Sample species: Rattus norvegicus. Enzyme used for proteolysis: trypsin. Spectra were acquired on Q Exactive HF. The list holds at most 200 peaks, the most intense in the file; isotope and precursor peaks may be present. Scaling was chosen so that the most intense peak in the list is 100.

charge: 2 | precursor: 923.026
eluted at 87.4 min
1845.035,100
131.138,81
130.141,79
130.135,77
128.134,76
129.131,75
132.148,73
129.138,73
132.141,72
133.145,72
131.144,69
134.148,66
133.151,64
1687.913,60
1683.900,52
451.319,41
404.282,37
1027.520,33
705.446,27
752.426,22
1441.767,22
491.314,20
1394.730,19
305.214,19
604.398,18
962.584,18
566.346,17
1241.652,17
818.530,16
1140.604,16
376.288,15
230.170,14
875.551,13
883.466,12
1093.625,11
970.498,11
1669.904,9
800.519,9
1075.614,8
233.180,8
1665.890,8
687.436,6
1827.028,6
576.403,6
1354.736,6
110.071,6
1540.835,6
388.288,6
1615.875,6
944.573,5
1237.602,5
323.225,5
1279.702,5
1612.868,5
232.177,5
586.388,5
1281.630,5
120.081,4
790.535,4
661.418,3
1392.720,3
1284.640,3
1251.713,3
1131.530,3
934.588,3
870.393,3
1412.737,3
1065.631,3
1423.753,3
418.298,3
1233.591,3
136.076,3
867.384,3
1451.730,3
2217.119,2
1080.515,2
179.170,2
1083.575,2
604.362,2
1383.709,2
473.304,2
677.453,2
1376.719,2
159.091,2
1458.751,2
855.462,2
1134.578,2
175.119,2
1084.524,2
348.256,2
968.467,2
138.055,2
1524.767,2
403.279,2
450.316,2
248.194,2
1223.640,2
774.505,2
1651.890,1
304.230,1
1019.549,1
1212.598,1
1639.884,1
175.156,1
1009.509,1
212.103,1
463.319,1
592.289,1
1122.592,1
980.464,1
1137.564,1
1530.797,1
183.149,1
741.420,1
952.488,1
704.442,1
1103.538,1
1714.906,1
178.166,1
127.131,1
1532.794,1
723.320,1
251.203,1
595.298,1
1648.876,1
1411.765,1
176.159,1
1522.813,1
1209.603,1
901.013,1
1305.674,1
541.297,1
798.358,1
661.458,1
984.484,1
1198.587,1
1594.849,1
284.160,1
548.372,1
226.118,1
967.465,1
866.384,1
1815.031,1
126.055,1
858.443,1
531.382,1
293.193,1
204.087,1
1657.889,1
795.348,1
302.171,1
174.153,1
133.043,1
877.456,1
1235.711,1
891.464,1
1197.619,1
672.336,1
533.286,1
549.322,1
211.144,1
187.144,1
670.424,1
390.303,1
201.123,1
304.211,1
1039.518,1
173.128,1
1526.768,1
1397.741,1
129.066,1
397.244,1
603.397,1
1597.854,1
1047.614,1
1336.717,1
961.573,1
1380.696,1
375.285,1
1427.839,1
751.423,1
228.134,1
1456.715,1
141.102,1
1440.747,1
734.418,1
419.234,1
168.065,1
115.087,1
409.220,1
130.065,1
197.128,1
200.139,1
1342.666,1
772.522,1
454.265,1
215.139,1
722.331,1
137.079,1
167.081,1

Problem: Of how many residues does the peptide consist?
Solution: Length: 11 residues.

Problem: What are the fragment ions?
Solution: 127.131 is tag reporter, 128.134 is tag reporter, 129.131 is tag reporter, 129.138 is tag reporter, 130.135 is tag reporter, 130.141 is tag reporter, 131.138 is tag reporter, 131.144 is tag reporter, 132.141 is tag reporter, 132.148 is tag reporter, 133.145 is tag reporter, 133.151 is tag reporter, 134.148 is tag reporter, 159.091 is imm W, 173.128 is internal SL-CO, 187.144 is internal LT-CO, 197.128 is internal LT-H2O, 201.123 is internal SL, 215.139 is internal LT, 284.160 is internal SLT-H2O, 302.171 is internal SLT, 305.214 is cleaved tag, 376.288 is a1+, 404.282 is b1+, 451.319 is y1+, 463.319 is a2+, 473.304 is b2-H2O+, 491.314 is b2+, 549.322 is y2-NH3+, 566.346 is y2+, 576.403 is a3+, 586.388 is b3-H2O+, 604.398 is b3+, 677.453 is a4+, 687.436 is b4-H2O+, 705.446 is b4+, 734.418 is y3-H2O+, 752.426 is y3+, 790.535 is a5+, 800.519 is b5-H2O+, 818.530 is b5+, 875.551 is b6+, 883.466 is y4+, 934.588 is a7+, 944.573 is b7-H2O+, 952.488 is y5-H2O+, 962.584 is b7+, 970.498 is y5+, 1009.509 is y6-H2O+, 1027.520 is y6+, 1065.631 is a8+, 1075.614 is b8-H2O+, 1093.625 is b8+, 1122.592 is y7-H2O+, 1140.604 is y7+, 1223.640 is y8-H2O+, 1241.652 is y8+, 1251.713 is a9+, 1279.702 is b9+, 1336.717 is y9-H2O+, 1354.736 is y9+, 1376.719 is b10-H2O+, 1394.730 is b10+, 1423.753 is y10-H2O+, 1441.767 is y10+, 1845.035 is parent+

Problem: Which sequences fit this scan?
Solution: [TMTpro]-VSLTLGSMWDK[TMTpro] (near certain)

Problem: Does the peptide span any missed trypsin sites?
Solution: Zero.

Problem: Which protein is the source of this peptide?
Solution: Glucosidase II alpha subunit (Ganab, D3ZAN3), residues 192 to 202.

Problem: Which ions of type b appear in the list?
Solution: b1, b2, b3, b4, b5, b6, b7, b8, b9 and b10.

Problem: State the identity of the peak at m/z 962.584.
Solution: The peak at m/z 962.584 is the ion b7+, which here means the first 7 residues (VSLTLGS), charge 1+.